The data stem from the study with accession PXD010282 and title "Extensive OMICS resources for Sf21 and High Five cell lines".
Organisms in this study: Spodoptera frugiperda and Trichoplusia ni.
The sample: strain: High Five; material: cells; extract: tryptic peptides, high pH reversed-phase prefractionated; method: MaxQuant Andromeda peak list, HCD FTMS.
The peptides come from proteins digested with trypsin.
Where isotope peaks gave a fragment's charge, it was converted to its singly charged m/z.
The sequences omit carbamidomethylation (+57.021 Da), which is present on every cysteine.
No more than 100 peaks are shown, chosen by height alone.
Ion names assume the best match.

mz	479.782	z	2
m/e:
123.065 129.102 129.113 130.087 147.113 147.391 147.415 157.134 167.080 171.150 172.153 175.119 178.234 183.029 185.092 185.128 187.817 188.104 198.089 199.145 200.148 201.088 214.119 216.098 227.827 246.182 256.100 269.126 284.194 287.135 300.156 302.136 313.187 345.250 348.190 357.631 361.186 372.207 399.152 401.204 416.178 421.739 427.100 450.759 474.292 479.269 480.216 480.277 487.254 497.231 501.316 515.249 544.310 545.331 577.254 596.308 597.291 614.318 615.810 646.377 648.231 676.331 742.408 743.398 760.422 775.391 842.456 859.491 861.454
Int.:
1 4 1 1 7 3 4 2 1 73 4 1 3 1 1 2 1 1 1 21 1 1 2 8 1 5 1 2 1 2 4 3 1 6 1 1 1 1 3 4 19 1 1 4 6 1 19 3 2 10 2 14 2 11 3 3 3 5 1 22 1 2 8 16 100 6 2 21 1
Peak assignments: y1 +K at 147.113; y2 +V at 246.182; y3 +V at 345.250; y4 +E at 474.292; y5 +A at 545.331; y6 +T at 646.377; y7 +N at 760.422; y8 +V at 859.491; b2 +VV at 199.145; b3 +N at 313.187; b6 +TAE at 614.318; y1-18 at 129.102; y1-17 at 130.087; y7-18 at 742.408; y7-17 at 743.398; y8-17 at 842.456; y8-17(2+) at 421.739; b6-18 at 596.308; b6-17 at 597.291; a2 at 171.150; int. NT-28 at 188.104; int. NT-18 at 198.089; int. AE at 201.088; int. VN at 214.119; int. NT at 216.098; int. NTA-18 at 269.126; int. NTA at 287.135; int. AEV at 300.156; int. TAE at 302.136; int. TAEV at 401.204; int. NTAE at 416.178; a2 M+1 at 172.153; b2 M+1 at 200.148
Best candidate: VVNTAEVVK
Reliability: almost certain
Mods: none
Elemental formula: C42H75N11O14
Explained intensity: 79%
Backbone bonds with an ion: 8 of 8
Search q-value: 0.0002
Residues the ladder does not order: none